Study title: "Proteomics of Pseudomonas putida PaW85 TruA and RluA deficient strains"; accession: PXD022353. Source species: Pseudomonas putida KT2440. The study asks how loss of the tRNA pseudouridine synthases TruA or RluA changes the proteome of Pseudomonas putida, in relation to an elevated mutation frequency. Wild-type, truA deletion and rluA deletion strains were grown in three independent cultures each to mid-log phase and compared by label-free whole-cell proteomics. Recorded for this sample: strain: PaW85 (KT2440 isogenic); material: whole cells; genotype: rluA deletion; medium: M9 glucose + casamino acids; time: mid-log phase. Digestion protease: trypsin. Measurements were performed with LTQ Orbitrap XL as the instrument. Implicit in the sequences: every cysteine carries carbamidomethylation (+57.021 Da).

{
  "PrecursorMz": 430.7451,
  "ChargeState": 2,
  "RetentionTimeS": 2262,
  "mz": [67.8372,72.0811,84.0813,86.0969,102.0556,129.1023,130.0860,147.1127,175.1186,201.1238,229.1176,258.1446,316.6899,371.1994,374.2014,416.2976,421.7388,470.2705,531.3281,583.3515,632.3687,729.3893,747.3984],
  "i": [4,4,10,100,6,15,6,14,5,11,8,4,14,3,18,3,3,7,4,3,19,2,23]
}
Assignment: IDTDKIR, 99%
Calculated monoisotopic mass: 859.4763 Da; Organism: Pseudomonas putida; Precursor neutral mass: 859.476 Da
Peaks accounted for: imm K-NH3 at 84.08 | imm L/I at 86.10 | y(1) at 175.12 | a(2) at 201.12 | b(2) at 229.12 | y(5)++ at 316.69 | y(6)++ at 374.20 | y(3) at 416.30 | parent-H2O++ at 421.74 | y(4) at 531.33 | y(5) at 632.37 | y(6)-H2O at 729.39 | y(6) at 747.40